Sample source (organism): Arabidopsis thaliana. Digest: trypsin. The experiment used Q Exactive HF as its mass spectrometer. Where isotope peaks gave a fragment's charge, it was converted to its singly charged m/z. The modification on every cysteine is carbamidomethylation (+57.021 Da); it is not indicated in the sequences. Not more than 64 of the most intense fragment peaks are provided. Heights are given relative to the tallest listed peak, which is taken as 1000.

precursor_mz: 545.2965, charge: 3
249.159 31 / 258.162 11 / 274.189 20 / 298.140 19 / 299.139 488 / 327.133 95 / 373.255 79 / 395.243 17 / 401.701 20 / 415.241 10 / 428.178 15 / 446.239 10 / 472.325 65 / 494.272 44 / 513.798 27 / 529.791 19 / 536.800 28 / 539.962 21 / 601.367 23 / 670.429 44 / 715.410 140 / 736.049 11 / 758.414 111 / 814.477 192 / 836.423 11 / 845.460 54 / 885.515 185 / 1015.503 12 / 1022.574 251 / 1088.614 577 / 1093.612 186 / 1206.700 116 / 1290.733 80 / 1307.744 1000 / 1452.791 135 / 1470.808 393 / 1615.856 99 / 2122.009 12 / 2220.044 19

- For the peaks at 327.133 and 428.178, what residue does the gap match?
  gap=101.045; residue=threonine (T); residue mass=101.048

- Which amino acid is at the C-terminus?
  The residue is arginine (R).

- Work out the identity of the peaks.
  y12+ at 1307.744, a2+ at 299.139, y13+ at 1470.808, y9+ at 1022.574, y7+ at 814.477, y10+ at 1093.612, y8+ at 885.515, y6+ at 715.410, y13-H2O+ at 1452.791, y11+ at 1206.700, b2+ at 327.133, y3+ at 373.255, y4+ at 472.325, y5+ at 601.367, b7-H2O++ at 401.701, y2+ at 274.189, b3+ at 428.178, b9-H2O+ at 1015.503

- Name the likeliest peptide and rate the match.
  {"YYTLAHAVNEVVVR": 0.99}